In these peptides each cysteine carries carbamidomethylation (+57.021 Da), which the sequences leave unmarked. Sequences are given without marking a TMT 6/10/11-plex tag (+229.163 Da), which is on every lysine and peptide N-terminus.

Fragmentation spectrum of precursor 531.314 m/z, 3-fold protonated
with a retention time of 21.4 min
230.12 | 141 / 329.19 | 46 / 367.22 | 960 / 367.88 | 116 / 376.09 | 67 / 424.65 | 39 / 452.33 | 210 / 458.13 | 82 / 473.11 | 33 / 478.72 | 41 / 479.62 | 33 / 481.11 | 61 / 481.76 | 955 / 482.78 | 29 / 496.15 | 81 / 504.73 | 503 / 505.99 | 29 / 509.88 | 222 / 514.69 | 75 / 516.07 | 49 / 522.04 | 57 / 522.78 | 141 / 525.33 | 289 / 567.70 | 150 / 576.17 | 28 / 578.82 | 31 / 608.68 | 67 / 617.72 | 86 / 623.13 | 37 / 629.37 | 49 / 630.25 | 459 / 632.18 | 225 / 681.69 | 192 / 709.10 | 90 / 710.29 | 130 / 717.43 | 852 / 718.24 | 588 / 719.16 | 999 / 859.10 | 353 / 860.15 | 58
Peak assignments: 329.19 b1, 367.22 y2++, 376.09 y1, 424.65 y3++, 458.13 b2, 481.76 y4++, 525.33 prec-H2O+++, 567.70 y6++, 608.68 b7++, 630.25 b4, 632.18 y7++, 859.10 b6, 860.15 b6 13C
Peptide: VEGDNDKK (near certain, 99%)
Molecular formula: C60[13C]12H121N14[15N]3O22
Matched intensity: 43%
Cleavages seen: 6 of 7
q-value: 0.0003
Source protein: RNA-binding protein FXR2 (Fxr2, Q9WVR4)
Residues: 328-335
Precursor neutral mass: 1590.920 Da

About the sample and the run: The sample under study is from Mus musculus. For digestion, trypsin was used. Fragmentation by CID. MS2 resolution: low (0.5 m/z tolerance).